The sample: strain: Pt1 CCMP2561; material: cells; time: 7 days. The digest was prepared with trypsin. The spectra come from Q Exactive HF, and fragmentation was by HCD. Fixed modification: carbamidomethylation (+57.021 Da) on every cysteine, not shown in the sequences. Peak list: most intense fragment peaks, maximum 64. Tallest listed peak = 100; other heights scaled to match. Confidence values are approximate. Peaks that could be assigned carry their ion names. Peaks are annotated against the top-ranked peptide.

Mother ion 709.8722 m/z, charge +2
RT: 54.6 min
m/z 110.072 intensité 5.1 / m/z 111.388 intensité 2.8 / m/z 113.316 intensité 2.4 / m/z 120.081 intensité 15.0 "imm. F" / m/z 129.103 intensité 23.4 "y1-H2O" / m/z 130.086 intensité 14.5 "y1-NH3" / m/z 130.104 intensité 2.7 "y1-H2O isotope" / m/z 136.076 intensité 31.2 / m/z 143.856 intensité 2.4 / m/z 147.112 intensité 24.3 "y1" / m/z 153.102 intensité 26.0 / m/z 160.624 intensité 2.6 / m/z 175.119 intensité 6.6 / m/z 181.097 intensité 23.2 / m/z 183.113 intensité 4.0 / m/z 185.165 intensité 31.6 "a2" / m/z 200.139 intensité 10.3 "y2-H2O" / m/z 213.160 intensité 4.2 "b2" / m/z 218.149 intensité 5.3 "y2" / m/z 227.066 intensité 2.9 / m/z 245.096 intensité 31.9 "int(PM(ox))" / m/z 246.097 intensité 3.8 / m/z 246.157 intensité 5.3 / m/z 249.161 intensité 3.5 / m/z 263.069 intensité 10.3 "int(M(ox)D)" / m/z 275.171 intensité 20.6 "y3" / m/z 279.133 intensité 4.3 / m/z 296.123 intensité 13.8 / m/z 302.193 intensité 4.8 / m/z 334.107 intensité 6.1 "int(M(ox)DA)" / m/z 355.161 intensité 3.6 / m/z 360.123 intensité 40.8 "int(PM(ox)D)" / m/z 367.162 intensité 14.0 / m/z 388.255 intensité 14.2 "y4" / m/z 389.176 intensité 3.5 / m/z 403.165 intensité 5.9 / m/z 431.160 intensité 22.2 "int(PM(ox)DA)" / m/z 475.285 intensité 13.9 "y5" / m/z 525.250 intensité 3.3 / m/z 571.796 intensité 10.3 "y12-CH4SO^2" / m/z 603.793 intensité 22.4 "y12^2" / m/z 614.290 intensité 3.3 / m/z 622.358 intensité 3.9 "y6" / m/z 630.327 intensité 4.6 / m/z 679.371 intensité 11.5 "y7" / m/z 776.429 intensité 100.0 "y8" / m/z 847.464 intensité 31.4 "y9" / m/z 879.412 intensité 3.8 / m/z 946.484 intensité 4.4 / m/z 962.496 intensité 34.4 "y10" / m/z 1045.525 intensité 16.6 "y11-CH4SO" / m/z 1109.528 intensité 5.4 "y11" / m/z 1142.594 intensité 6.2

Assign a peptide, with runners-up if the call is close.
IVPM(ox)DAPGFSLGAK (0.99)